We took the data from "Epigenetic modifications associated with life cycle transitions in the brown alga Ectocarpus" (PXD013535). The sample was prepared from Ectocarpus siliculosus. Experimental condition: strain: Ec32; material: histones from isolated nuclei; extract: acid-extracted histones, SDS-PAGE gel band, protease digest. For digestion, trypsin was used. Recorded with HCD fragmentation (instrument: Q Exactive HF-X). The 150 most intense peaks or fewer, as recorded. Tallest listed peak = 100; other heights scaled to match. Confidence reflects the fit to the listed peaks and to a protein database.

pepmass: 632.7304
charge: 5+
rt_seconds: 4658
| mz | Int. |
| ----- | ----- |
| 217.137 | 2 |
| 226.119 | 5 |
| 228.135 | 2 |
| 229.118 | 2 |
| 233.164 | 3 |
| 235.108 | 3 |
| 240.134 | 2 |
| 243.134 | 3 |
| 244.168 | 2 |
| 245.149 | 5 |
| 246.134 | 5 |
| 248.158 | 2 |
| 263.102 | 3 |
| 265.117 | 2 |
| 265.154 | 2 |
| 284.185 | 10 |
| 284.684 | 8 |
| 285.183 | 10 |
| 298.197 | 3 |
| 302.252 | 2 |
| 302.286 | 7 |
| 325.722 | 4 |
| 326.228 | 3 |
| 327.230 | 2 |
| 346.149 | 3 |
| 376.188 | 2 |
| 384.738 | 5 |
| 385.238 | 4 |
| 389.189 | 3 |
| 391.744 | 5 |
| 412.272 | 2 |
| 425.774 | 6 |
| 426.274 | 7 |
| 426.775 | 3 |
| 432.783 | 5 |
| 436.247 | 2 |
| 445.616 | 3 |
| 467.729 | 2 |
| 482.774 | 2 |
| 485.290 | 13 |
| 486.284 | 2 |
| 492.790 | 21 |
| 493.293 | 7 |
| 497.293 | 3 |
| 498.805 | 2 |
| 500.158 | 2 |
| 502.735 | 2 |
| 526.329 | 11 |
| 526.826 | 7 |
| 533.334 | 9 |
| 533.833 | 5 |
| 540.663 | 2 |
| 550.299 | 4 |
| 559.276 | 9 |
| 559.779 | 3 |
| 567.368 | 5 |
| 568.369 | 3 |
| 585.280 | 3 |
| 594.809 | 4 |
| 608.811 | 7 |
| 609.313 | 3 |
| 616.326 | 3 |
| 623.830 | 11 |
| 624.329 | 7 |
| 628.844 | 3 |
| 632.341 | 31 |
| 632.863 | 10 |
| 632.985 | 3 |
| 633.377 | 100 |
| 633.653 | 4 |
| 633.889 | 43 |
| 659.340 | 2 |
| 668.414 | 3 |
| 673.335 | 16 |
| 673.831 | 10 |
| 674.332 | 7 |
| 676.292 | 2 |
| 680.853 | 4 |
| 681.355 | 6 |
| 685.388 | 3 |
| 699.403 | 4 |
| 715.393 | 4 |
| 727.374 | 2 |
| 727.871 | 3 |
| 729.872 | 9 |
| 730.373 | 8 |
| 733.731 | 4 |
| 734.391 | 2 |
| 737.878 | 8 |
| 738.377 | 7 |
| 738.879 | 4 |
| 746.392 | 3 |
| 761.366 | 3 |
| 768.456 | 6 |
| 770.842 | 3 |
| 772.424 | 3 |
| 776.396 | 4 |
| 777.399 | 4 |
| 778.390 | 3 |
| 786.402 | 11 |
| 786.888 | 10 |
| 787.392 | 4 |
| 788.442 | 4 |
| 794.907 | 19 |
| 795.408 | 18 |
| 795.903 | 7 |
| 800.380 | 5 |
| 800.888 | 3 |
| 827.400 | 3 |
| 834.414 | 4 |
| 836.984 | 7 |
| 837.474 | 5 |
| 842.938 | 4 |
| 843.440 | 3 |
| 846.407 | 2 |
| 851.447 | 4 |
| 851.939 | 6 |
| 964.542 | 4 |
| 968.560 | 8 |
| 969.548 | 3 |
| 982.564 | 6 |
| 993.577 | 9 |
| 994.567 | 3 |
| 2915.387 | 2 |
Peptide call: TRSGKTDEELVEIINNNFDLRPGC[+57.0215]LLR - high
Modified residues: carbamidomethylation on C24 | Calculated mass: 3158.6142 Da | Intensity explained: 31% | Bond coverage: 14 of 26 | Organism: Ectocarpus siliculosus | Order not fixed by the main ion series: T1-D7, P22-R27
Fragment assignments: [(376.188, "internal FDL"), (436.247, "y7 2+"), (492.790, "y8 2+"), (493.293, "y8 2+ M+1"), (502.735, "b9 2+"), (550.299, "y9 2+"), (559.276, "b10 2+"), (559.779, "b10 2+ M+1"), (608.811, "b11 2+"), (609.313, "b11 2+ M+1"), (623.830, "y10 2+"), (624.329, "y10 2+ M+1"), (673.335, "b12 2+"), (673.831, "b12 2+ M+1"), (674.332, "b12 2+ M+2"), (680.853, "y11 2+"), (681.355, "y11 2+ M+1"), (715.393, "y6"), (729.872, "b13 2+"), (730.373, "b13 2+ M+1"), (737.878, "y12 2+"), (738.377, "y12 2+ M+1"), (738.879, "y12 2+ M+2"), (746.392, "b7"), (777.399, "b14-H2O 2+"), (786.402, "b14 2+"), (794.907, "y13 2+"), (795.408, "y13 2+ M+1"), (795.903, "y13 2+ M+2"), (834.414, "b15-H2O 2+"), (842.938, "y14-NH3 2+"), (843.440, "y14-NH3 2+ M+1"), (851.447, "y14 2+")]